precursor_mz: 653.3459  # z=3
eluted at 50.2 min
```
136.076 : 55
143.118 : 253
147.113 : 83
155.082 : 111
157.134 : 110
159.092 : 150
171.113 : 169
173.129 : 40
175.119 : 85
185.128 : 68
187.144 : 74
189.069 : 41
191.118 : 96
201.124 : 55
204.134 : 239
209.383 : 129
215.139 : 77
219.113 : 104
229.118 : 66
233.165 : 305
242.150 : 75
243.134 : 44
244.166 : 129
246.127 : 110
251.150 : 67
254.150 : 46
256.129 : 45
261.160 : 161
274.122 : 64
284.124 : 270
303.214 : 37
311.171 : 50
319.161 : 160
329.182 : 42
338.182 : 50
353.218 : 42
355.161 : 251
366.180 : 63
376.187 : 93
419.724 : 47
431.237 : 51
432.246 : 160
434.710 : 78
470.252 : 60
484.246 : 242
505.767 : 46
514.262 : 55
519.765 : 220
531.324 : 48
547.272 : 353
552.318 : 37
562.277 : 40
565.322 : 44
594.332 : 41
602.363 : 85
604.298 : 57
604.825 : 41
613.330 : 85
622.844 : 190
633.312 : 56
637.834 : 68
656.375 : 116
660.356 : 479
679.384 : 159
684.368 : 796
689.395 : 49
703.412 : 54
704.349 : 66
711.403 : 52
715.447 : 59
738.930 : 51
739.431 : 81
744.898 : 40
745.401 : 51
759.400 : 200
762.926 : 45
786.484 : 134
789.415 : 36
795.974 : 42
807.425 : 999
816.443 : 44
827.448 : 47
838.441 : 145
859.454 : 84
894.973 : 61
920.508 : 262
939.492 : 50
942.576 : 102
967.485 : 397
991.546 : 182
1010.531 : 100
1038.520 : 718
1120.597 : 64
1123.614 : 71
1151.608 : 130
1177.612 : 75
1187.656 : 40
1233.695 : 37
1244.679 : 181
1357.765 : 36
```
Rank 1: LERDVAPGEAIFIDLDGK
Chance of being right: 99%
Formula: C87H140N22O29
Precursor error: +0.1 ppm
Share of listed intensity explained: 64%
Cleavages seen: 15 of 17
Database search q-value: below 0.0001
Source protein: Amidophosphoribosyltransferase (purF, Q0K8I2)
Protein's organism: Cupriavidus necator
Neutral mass: 1957.016 Da
Order taken from the database: L1-E2, R3-D4
Identified fragments: 147.113 [y1]; 155.082 [int. PG]; 157.134 [int. AI-CO]; 185.128 [int. AI]; 191.118 [b3-H2O^2]; 201.124 [int. ID-CO]; 204.134 [y2]; 215.139 [a2]; 229.118 [int. ID]; 233.165 [int. IF-CO]; 243.134 [b2]; 261.160 [int. IF]; 284.124 [int. PGE]; 319.161 [y3]; 355.161 [int. APGE]; 376.187 [int. FID]; 419.724 [b8^2]; 432.246 [y4]; 484.246 [b9^2]; 514.262 [b4]; 519.765 [b10^2]; 547.272 [y5]; 613.330 [b5]; 637.834 [y12^2]; 656.375 [a6]; 660.356 [y6]; 684.368 [b6]; 789.415 [y7-H2O]; 807.425 [y7]; 838.441 [b8]; 920.508 [y8]; 939.492 [a9]; 967.485 [b9]; 991.546 [y9]; 1010.531 [a10]; 1038.520 [b10]; 1120.597 [y10]; 1123.614 [a11]; 1151.608 [b11]; 1177.612 [y11]
Apparently also in the isolation window: GLASLC(+57.02)IGGGMGVALAVERK/3 at m/z 653.69, with 171.113 [b2]; 242.150 [b3]; 303.214 [y2]; 329.182 [b4]; 531.324 [y4]; 602.363 [y5]; 715.447 [y6]; 786.484 [y7]; 942.576 [y9]; 1187.656 [y12]; 1244.679 [y13]; 1357.765 [y14]

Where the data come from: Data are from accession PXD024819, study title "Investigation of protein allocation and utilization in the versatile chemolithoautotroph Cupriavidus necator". Derived from Cupriavidus necator H16. Sample conditions: strain: H16 (DSM 428); genome: GCA_000009285.2; material: whole cells; setting: chemostat steady state; medium: minimal medium, ammonium limitation (fructose carbon source); dilution rate: 0.20 per hour. The protease here was trypsin. Note that the data were acquired on Q Exactive HF with HCD fragmentation.